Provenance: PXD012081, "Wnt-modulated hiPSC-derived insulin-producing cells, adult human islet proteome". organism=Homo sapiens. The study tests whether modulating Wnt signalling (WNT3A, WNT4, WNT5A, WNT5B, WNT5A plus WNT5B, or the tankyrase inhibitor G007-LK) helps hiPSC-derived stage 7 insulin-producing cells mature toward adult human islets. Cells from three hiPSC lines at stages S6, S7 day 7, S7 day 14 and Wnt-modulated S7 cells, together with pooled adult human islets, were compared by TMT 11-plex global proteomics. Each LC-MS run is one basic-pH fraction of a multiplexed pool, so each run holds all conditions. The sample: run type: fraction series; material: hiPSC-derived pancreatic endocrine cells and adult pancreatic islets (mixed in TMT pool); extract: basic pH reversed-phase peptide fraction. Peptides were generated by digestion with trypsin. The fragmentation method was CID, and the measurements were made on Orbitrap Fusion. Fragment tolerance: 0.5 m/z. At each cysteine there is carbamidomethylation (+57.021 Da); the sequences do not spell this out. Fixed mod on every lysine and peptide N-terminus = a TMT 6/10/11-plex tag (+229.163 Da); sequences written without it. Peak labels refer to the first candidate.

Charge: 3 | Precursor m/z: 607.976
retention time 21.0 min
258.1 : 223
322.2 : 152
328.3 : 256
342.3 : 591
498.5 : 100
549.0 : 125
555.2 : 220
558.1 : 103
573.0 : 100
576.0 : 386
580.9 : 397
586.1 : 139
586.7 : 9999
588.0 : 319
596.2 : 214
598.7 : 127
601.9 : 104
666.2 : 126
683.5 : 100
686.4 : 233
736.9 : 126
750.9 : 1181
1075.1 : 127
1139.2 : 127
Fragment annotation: 342.3 [b4^2] | 686.4 [b11^2] | 750.9 [b12^2 +E]
Assignment: RAPEPSAGTFQEM[Oxidation]R - highly likely, 90%
Modified residues: oxidation on M13 | Chemical formula: C74[13C]4H125N22[15N]O25S | Intensity explained: 13% | Cleavages seen: 3 of 13 | Protein: Rho guanine nucleotide exchange factor 40 (ARHGEF40, Q8TER5) | Protein positions: 910-923 | Protein's organism: Homo sapiens | Measured neutral mass: 1820.906 Da | Order taken from the database: R1-E4, P5-Q11, M13-R14